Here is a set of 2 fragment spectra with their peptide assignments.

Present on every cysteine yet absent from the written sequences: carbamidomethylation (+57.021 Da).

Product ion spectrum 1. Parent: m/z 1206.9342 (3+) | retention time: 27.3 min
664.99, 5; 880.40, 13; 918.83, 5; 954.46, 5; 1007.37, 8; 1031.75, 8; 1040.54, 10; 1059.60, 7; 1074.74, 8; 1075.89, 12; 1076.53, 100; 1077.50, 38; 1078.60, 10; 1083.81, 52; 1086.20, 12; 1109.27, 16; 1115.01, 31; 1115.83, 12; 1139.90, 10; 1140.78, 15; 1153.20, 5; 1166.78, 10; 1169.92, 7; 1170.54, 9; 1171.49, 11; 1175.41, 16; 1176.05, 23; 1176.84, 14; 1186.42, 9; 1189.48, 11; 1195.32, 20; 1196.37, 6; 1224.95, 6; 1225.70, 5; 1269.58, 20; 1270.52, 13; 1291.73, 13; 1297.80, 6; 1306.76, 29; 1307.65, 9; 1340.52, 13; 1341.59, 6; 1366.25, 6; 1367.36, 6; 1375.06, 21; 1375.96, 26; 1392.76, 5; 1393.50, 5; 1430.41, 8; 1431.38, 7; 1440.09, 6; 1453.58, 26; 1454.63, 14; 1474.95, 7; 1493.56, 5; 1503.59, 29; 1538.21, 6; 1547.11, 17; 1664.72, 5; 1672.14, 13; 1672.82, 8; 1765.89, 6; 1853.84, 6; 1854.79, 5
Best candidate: YLSYSGAQHYVAISGNAATGNTTSKPVTNSQGAFR (0.99)
Formula: C157H240N46O53
Marked peaks:
664.99, 5 ?; 880.40, 13 y8+; 918.83, 5 ?; 954.46, 5 y19++; 1007.37, 8 b9+; 1031.75, 8 y31+++ or y21-NH3++; 1040.54, 10 ?; 1059.60, 7 y10-NH3+; 1074.74, 8 ?; 1075.89, 12 ?; 1076.53, 100 y10+; 1077.50, 38 y10+ M+1; 1078.60, 10 ?; 1083.81, 52 y22++; 1086.20, 12 y32+++; 1109.27, 16 ?; 1115.01, 31 y33+++; 1115.83, 12 ?; 1139.90, 10 y23++; 1140.78, 15 ?; 1153.20, 5 ?; 1166.78, 10 y24-H2O++; 1169.92, 7 ?; 1170.54, 9 b10+; 1171.49, 11 ?; 1175.41, 16 ?; 1176.05, 23 y24++; 1176.84, 14 ?; 1186.42, 9 ?; 1189.48, 11 ?; 1195.32, 20 ?; 1196.37, 6 ?; 1224.95, 6 ?; 1225.70, 5 ?; 1269.58, 20 b11+; 1270.52, 13 b11+ M+1; 1291.73, 13 y12+; 1297.80, 6 y26-H2O++; 1306.76, 29 y26++; 1307.65, 9 ?; 1340.52, 13 b12+; 1341.59, 6 b12+ M+1; 1366.25, 6 y27-H2O++; 1367.36, 6 ?; 1375.06, 21 y27++; 1375.96, 26 ?; 1392.76, 5 y13+; 1393.50, 5 ?; 1430.41, 8 y28-H2O++; 1431.38, 7 ?; 1440.09, 6 ?; 1453.58, 26 b13+; 1454.63, 14 b13+ M+1; 1474.95, 7 y29++; 1493.56, 5 ?; 1503.59, 29 y30++; 1538.21, 6 ?; 1547.11, 17 y31++; 1664.72, 5 y16+; 1672.14, 13 y33++; 1672.82, 8 ?; 1765.89, 6 y17+; 1853.84, 6 b18+; 1854.79, 5 b18+ M+1

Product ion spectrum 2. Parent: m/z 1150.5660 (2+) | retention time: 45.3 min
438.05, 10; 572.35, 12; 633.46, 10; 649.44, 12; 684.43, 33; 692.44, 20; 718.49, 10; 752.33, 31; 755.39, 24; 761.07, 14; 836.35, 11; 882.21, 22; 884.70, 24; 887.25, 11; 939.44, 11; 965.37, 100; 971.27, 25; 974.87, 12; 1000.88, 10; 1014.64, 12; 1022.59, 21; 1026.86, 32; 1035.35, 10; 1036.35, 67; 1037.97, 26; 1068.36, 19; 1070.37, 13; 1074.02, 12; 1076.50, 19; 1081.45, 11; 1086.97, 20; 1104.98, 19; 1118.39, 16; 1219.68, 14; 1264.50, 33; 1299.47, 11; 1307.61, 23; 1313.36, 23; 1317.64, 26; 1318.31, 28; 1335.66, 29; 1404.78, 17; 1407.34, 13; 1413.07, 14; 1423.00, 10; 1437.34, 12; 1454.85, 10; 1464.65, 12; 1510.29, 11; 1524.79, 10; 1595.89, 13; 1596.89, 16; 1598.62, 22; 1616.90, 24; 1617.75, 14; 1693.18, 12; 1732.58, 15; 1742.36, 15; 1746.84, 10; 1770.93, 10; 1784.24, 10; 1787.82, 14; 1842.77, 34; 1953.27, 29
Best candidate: IVSAGSCTTNCLAPLAFFENK (0.90)
Formula: C100H158N26O32S2
Marked peaks:
438.05, 10 ?; 572.35, 12 ?; 633.46, 10 ?; 649.44, 12 ?; 684.43, 33 y5+; 692.44, 20 ?; 718.49, 10 ?; 752.33, 31 ?; 755.39, 24 y6+; 761.07, 14 ?; 836.35, 11 ?; 882.21, 22 ?; 884.70, 24 ?; 887.25, 11 ?; 939.44, 11 ?; 965.37, 100 y8+ or y17++; 971.27, 25 ?; 974.87, 12 ?; 1000.88, 10 y18++; 1014.64, 12 ?; 1022.59, 21 ?; 1026.86, 32 ?; 1035.35, 10 ?; 1036.35, 67 y9+; 1037.97, 26 ?; 1068.36, 19 ?; 1070.37, 13 ?; 1074.02, 12 ?; 1076.50, 19 ?; 1081.45, 11 ?; 1086.97, 20 ?; 1104.98, 19 ?; 1118.39, 16 ?; 1219.68, 14 ?; 1264.50, 33 b12+; 1299.47, 11 ?; 1307.61, 23 ?; 1313.36, 23 ?; 1317.64, 26 b13-H2O+; 1318.31, 28 ?; 1335.66, 29 b13+; 1404.78, 17 ?; 1407.34, 13 ?; 1413.07, 14 ?; 1423.00, 10 ?; 1437.34, 12 ?; 1454.85, 10 ?; 1464.65, 12 ?; 1510.29, 11 ?; 1524.79, 10 y13+; 1595.89, 13 ?; 1596.89, 16 ?; 1598.62, 22 ?; 1616.90, 24 b16+; 1617.75, 14 b16+ M+1; 1693.18, 12 ?; 1732.58, 15 ?; 1742.36, 15 ?; 1746.84, 10 b17-NH3+; 1770.93, 10 ?; 1784.24, 10 ?; 1787.82, 14 ?; 1842.77, 34 ?; 1953.27, 29 ?

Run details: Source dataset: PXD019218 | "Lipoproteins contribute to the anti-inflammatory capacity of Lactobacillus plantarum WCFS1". The sample derives from Lactiplantibacillus plantarum WCFS1. Proteins were digested with trypsin. Fragmentation by CID; spectra measured on LTQ Orbitrap. Fragment tolerance: 0.5 m/z.